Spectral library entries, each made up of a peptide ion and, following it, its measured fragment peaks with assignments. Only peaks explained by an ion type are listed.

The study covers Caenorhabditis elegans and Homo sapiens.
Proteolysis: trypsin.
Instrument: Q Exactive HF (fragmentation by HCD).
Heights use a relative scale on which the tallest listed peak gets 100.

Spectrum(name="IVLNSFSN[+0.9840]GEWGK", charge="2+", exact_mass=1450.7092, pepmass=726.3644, mz=np.array([102.055,120.081,129.103,130.086,147.113,159.092,174.087,185.165,186.124,187.072,187.108,200.139,202.083,204.135,207.113,213.160,228.135,235.107,297.157,302.099,315.166,326.244,327.203,331.140,349.150,372.202,373.192,389.128,390.214,440.287,497.717,501.247,519.257,554.739,576.278,691.305,760.329,778.338,925.407,994.426,1012.438,1108.463,1109.448,1126.479,1221.555,1222.538,1239.560,1338.628]), y=np.array([2.0,6.8,8.3,3.8,9.3,4.9,1.4,100.0,2.7,2.1,1.1,3.5,4.6,18.0,2.5,72.6,14.4,2.4,3.8,1.8,5.9,4.8,2.3,1.5,2.8,1.3,1.2,3.9,31.3,1.2,3.2,1.5,2.9,1.6,23.1,12.0,2.5,26.3,12.7,3.2,16.8,2.7,6.6,16.3,1.6,3.6,16.2,2.1]), label=["E immonium","F immonium","y1-H2O","y1-NH3","y1","W immonium","int NS-CO","a2","y2-H2O","int GE","y2-NH3","int LN-CO","int NS","y2","int SF-CO","b2","int LN","int SF","int LNS-H2O","int N[+0.9840]GE","int LNS","b3","int VLN","int NSF-H2O","int NSF","y3-H2O","y3-NH3","int SN[+0.9840]GE","y3","b4","y9-H2O(2+)","y4-H2O","y4","y10-H2O(2+)","y5","y6","y7-H2O","y7","y8","y9-H2O","y9","y10-H2O","y10-NH3","y10","y11-H2O","y11-NH3","y11","y12"])
Confidence in the match: firm, 99%

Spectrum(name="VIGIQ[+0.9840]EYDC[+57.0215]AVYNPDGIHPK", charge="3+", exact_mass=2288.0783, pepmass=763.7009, mz=np.array([185.165,213.160,226.155,244.166,270.108,270.181,308.170,363.213,381.226,382.209,383.193,520.253,551.333,666.354,860.431,877.459,1023.483,1040.515,1079.472,1139.575,1150.499,1210.613]), y=np.array([100.0,42.7,13.5,80.0,21.3,42.7,13.5,12.1,34.9,34.6,14.2,48.5,51.6,11.4,14.3,42.7,11.8,45.7,10.2,13.3,19.5,11.0]), label=["a2","b2","y2-H2O","y2","int PDG","b3","int GIH","y3-H2O","y3","y7(2+)","int PDGI","int PDGIH","y5","y6","y8-NH3","y8","b18(2+)","y9","b9","y10","b10","y11"])
Confidence in the match: good, 85%
Could also be: VIGIQEYDC[+57.0215]AVYNPDGIHPK selected as M+1: speculative, 5%